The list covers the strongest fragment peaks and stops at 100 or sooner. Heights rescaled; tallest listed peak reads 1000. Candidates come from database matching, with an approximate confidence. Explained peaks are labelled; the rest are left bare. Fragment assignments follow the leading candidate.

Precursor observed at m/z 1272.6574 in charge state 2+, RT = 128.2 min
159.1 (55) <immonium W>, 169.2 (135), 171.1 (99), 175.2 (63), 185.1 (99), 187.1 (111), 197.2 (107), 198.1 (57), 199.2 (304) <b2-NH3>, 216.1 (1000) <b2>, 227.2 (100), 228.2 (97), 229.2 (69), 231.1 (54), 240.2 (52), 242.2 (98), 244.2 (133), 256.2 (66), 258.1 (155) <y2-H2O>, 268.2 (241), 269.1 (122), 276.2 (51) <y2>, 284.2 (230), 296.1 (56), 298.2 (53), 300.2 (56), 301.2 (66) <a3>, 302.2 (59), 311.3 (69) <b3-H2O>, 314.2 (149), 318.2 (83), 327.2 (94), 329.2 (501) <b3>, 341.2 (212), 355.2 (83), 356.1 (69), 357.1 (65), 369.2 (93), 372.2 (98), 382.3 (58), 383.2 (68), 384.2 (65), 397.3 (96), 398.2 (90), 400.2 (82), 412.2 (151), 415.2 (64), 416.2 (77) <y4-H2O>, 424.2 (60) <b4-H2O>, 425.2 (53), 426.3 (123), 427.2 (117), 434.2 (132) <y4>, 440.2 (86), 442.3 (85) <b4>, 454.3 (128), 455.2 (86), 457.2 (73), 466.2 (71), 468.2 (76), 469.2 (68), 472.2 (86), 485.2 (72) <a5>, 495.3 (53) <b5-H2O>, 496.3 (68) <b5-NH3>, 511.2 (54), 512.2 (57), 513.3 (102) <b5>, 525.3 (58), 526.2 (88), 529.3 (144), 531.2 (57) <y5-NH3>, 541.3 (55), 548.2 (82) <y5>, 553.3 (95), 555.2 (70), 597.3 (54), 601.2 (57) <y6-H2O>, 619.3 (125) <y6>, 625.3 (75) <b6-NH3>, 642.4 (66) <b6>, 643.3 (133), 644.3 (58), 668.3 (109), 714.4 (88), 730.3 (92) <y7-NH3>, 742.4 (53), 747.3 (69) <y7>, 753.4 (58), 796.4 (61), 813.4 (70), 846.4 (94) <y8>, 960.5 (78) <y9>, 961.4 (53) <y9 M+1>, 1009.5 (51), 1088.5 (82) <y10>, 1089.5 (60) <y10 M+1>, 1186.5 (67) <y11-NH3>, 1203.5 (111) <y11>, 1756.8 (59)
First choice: TNILAEFPVAWVDKNVQANGTEK (confident)
Formula: C114H178N30O36
Mass error: -0.7 ppm
Bond coverage: 14 of 22
Organism: Escherichia coli
Neutral mass: 2543.300 Da
Residues whose order the peaks leave open: T1-N2, F7-V12, G20-T21, E22-K23

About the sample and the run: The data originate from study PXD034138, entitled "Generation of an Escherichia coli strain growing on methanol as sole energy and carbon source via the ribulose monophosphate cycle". Sample organism: Escherichia coli. Recorded for this sample: material: cells. Digestion of the proteins employed trypsin. For these measurements the instrument was Orbitrap Fusion Lumos. Fragments were measured at unit resolution, so match them within 0.5 m/z.